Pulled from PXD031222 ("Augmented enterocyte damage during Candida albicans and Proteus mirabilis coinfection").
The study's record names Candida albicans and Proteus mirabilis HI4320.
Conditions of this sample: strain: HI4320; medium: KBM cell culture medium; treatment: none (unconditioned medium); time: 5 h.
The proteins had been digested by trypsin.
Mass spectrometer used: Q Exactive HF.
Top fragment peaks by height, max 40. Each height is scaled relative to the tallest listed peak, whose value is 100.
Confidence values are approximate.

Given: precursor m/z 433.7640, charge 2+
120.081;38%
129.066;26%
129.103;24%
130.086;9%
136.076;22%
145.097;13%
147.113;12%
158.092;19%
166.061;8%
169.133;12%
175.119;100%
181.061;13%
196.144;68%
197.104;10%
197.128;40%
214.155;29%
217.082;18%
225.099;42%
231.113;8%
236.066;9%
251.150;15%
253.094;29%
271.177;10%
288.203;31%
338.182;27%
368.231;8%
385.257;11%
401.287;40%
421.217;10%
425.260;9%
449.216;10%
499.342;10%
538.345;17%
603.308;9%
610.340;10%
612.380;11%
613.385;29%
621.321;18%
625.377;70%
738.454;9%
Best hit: QISHLLR - 99%
Modified residues: none
Precursor mass error: +0.1 ppm
Bond coverage: 5 of 6
Peaks accounted for:
175.12 → y1+
288.20 → y2+
401.29 → y3+
538.35 → y4+
625.38 → y5+
158.09 → y1-NH3+
271.18 → y2-NH3+
449.22 → b4-NH3+
214.16 → a2+
338.18 → ISH internal